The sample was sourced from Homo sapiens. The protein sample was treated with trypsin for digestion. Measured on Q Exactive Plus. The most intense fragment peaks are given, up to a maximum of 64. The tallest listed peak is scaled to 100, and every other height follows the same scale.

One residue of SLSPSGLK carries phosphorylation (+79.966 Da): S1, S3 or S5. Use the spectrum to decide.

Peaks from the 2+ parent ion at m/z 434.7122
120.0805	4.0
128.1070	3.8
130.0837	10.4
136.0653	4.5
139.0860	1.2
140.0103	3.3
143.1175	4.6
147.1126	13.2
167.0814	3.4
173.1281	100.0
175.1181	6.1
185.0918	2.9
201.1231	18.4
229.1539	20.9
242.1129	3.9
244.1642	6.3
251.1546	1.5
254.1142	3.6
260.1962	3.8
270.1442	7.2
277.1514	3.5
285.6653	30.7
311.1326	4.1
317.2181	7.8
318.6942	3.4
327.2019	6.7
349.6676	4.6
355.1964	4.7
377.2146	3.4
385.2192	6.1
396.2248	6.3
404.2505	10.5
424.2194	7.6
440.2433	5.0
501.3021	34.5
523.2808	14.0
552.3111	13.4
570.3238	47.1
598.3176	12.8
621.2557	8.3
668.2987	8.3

Ion evidence (b2 at 201.1231 and y6 at 668.2987) fits S3, not S1. S3, not S5, is consistent with y5^2+ at 251.1546, y4 at 404.2505 and y5 at 501.3021. The modified site is S3, giving SLS[+79.9663]PSGLK.

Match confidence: 99%
Ions assigned:
147.1126 y1
260.1962 y2
317.2181 y3
404.2505 y4
501.3021 y5
251.1546 y5^2+
668.2987 y6
201.1231 b2
130.0837 y1-17
570.3238 y6-98
285.6653 y6-98^2+
270.1442 b3-98
173.1281 a2
167.0814 int PS-18
185.0918 int PS
242.1129 int PSG
355.1964 int PSGL